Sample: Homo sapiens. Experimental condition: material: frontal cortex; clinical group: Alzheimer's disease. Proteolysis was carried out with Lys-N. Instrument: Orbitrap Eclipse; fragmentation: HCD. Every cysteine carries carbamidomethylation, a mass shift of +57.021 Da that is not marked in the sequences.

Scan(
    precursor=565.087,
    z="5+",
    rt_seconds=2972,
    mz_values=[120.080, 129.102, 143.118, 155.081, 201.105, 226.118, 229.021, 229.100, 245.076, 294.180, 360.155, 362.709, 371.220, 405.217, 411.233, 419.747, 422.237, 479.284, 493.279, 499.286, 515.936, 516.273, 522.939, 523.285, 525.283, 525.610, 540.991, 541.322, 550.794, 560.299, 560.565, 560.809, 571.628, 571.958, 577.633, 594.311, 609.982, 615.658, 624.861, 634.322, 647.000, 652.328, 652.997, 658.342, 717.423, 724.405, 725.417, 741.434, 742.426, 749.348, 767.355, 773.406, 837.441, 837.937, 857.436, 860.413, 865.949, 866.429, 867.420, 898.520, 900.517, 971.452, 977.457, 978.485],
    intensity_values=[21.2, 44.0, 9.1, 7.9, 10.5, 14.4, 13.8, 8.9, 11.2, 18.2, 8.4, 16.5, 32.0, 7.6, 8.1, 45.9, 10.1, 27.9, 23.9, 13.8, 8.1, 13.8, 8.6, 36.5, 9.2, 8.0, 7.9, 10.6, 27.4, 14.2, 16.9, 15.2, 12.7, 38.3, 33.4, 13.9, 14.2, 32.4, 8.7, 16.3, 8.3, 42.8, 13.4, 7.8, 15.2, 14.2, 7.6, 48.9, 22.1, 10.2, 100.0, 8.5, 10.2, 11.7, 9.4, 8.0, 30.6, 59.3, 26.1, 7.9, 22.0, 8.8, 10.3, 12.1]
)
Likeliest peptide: KSRVVGNPFDSKTEQGPQVDETQFK
Certainty: confident, 99%
Share of listed intensity explained: 66%
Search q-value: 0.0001
Stretches of unproven order: K1-N7, K12-E14, F24-K25
Peak annotations: Imm-F 120.080; y1-18 129.102; internal-GP 155.081; internal-PQ 226.118; internal-DE 245.076; y2 294.180; internal-PFD 360.155; b7-17^2 362.709; b7^2 371.220; y3-17 405.217; b8-17^2 411.233; b8^2 419.747; y3 422.237; b9^2 493.279; b14^3 515.936; b14^3 13C 516.273; y4 523.285; b10^2 550.794; b16^3 577.633; b11^2 594.311; b17^3 609.982; y5-18 634.322; y5 652.328; b7-17 724.405; b7 741.434; y6-18 749.348; y6 767.355; b14^2 773.406; b15^2 837.441; b15^2 13C 837.937; b16-17^2 857.436; b16^2 865.949; y7 866.429; y8-17 977.457; b18^2 978.485